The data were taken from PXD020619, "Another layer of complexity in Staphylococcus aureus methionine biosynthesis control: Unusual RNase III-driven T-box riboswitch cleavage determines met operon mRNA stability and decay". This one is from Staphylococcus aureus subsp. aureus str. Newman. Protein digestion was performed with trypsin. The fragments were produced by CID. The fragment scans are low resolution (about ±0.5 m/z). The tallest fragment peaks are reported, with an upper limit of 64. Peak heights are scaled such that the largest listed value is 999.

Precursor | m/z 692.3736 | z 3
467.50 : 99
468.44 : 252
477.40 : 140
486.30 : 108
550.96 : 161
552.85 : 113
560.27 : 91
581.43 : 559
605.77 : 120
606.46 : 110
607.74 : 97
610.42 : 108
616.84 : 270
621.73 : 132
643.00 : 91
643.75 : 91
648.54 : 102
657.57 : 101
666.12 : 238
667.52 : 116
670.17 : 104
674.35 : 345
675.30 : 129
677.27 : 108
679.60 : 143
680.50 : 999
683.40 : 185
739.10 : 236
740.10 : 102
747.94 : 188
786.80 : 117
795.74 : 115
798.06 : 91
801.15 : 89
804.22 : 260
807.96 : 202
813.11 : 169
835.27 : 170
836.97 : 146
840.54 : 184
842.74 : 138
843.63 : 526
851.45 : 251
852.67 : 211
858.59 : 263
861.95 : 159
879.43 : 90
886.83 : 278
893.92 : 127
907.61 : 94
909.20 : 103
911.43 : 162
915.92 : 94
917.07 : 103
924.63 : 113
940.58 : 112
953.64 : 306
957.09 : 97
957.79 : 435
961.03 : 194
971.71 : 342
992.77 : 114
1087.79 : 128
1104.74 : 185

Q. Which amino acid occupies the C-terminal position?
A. The residue is lysine (K).

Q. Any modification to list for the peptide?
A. The answer is yes: a heavy SILAC label on K3 and a heavy SILAC label on K18.

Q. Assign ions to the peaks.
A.
  468.44 y4
  581.43 y5
  680.50 y6
  843.63 y7
  957.79 y8
  1104.74 y9
  552.85 y9++
  674.35 y11++
  858.59 b8
  971.71 b9
  616.84 b11++
  747.94 b13++
  961.03 b17++
  610.42 b6-H2O
  840.54 b8-H2O
  953.64 b9-H2O
  486.30 b4 or b9++
  795.74 y14++ or b14-H2O++

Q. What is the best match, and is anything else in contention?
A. EYK[Label:13C(6)15N(2)]GAATELFNYVIDVVK[Label:13C(6)15N(2)]
ID confidence: very strong, 99%
Could also be: -

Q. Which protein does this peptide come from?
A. Acetyltransferase, GNAT family protein (NWMN_1331, A0A0H3KGF0), residues 97 to 114.